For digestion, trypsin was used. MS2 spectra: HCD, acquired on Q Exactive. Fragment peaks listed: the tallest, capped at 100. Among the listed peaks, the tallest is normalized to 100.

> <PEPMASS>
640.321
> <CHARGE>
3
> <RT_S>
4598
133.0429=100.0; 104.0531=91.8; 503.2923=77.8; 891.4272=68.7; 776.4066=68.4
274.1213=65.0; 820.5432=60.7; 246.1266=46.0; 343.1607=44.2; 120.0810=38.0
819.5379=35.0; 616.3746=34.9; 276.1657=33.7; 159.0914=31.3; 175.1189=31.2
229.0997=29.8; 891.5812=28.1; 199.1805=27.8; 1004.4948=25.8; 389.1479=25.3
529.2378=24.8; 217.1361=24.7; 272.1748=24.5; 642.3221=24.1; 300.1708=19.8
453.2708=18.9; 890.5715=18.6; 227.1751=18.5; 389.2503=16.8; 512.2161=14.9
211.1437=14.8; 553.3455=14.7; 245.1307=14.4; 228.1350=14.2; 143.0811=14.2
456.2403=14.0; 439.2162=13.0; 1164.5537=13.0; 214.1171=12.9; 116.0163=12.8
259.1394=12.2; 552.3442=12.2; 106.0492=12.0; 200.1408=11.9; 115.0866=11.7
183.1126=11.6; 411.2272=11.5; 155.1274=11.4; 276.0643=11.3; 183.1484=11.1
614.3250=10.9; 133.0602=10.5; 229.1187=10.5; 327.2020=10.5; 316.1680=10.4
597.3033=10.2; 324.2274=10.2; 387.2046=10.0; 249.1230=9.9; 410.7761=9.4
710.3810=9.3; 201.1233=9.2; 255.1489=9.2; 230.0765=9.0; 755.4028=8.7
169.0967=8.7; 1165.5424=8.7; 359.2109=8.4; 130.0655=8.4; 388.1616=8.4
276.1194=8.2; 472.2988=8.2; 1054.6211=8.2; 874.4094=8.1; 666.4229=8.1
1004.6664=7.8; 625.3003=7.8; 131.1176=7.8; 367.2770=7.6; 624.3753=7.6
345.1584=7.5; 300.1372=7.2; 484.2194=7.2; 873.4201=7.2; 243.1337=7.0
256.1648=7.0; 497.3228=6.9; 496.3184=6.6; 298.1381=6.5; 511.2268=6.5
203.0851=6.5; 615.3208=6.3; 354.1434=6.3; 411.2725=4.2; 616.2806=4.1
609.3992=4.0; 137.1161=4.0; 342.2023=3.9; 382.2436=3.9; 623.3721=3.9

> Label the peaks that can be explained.
y1+ +R = 175.1189, y2+ +T = 276.1657, y3+ +I = 389.2503, y4+ +N = 503.2923, y5+ +L = 616.3746, y6+ +C[+57.0215] = 776.4066, y7+ +D = 891.4272, y9+ +C[+57.0215]L = 1164.5537, b2+ +WL = 300.1708, b4+ +ND = 529.2378, b5+ +L = 642.3221, b6+ +L = 755.4028, y2-NH3+ = 259.1394, y7-H2O+ = 873.4201, y7-NH3+ = 874.4094, b4-H2O+ = 511.2268, b4-NH3+ = 512.2161, b5-NH3+ = 625.3003, a2+ = 272.1748, a5+ = 614.3250, int(DLL) = 342.2023, int(LND) = 343.1607, int(LLC[+57.0215]) = 387.2046, int(C[+57.0215]LN) = 388.1616, int(C[+57.0215]LD) = 389.1479, int(LNDL) = 456.2403, imm C(cam) = 133.0429, imm W = 159.0914

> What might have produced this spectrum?
WLNDLLC[+57.0215]LDC[+57.0215]LNITR [99%]